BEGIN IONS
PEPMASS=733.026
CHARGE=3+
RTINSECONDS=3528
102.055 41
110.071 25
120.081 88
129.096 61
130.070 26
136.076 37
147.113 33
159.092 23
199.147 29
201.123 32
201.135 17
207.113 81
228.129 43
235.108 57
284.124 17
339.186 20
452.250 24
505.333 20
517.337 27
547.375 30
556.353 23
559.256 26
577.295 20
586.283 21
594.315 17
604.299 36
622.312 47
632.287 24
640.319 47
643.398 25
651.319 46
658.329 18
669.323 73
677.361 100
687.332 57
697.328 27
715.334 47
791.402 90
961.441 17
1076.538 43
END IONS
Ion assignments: y1+ at 147.11, y4+ at 452.25, y6+ at 677.36, y6++ at 339.19, y7+ at 791.40, y10+ at 1076.54, b2+ at 235.11, y2-NH3+ at 201.12, a2+ at 207.11, imm(E) at 102.06, imm(F) at 120.08, imm(Y) at 136.08
Sequence: SFVSSLIEEEGDINPQYAAK (strong)
Chemical formula: C97H149N23O35
Theoretical neutral mass: 2196.0586 Da
Share of listed intensity explained: 42%
Backbone bonds with an ion: 6 of 19
Residues the ladder does not order: S1-F2, V3-E10, G11-I13, P15-Q16, Y17-A19

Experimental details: The peptides result from digestion with trypsin.